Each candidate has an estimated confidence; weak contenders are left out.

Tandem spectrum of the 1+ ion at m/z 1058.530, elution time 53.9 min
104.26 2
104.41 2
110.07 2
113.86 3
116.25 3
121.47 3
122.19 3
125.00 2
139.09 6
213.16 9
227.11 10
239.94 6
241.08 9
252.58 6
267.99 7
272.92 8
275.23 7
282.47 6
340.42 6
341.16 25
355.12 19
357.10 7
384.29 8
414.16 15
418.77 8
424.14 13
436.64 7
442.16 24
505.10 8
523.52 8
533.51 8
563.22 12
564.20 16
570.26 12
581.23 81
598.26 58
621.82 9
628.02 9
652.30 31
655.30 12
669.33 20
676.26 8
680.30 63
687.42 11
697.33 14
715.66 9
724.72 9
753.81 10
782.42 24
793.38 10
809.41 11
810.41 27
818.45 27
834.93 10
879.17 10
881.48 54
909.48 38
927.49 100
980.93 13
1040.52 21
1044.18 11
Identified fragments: 818.45: y7, 241.08: b2 +[-17.0265]-QE, 355.12: b3 +N, 442.16: b4 +S, 598.26: b5 +R, 697.33: b6 +V, 810.41: b7 +I, 909.48: b8 +V, 424.14: b4-H2O, 581.23: b5-NH3, 680.30: b6-NH3, 793.38: b7-NH3, 414.16: a4, 570.26: a5, 669.33: a6, 782.42: a7, 881.48: a8, 1040.52: precursor-H2O, 213.16: internal VI
Suggested sequence: [-17.0265]-QENSRVIVM, confident
Modifications: cyclisation to pyroglutamate on the N-terminus
Measured neutral mass: 1057.523 Da
Residues whose order the peaks leave open: Q1-E2

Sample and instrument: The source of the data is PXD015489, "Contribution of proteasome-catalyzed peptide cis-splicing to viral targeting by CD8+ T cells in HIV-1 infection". The analysed material came from Homo sapiens. Recorded for this sample: strain: C8166; material: T cell line cells; treatment: HIV-1 IIIB infection; extract: HLA class I-bound peptides (W6/32 immunoprecipitation). Digestion protocol: none (no protease). Acquisition was done on Orbitrap Fusion Lumos.